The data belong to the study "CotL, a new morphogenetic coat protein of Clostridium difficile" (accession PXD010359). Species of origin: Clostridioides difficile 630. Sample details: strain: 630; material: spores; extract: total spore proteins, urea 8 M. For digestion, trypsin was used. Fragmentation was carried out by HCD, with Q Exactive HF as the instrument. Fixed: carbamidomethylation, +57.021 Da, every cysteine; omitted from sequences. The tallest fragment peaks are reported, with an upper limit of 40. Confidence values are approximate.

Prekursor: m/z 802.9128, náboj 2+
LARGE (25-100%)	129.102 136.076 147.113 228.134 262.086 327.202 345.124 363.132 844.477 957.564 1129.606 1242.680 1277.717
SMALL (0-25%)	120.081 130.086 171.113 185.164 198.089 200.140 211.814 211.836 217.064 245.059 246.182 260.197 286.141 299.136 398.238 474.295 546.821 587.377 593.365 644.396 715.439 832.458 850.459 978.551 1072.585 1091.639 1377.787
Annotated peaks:
mz,ion
129.102,y1-H2O
130.086,y1-NH3
147.113,y1
171.113,internal-LG
198.089,b2-CH4SO
245.059,b2-NH3
246.182,y2
262.086,b2
286.141,internal-LGD
299.136,b3-CH4SO
345.124,b3-H2O
363.132,b3
474.295,y4
587.377,y5
715.439,y7
844.477,y8
957.564,y9
1072.585,y10
1129.606,y11
1242.680,y12
Potential peptides:
- M(+15.99)NTLGDLEGALEVVK | 0.99
Mods: oxidation on M1 | Intensity explained: 56% | Source protein: CO-methylating acetyl-CoA synthase (CD630_07280, Q189S5) | Position in protein: 55-69 | Taxon: Clostridioides difficile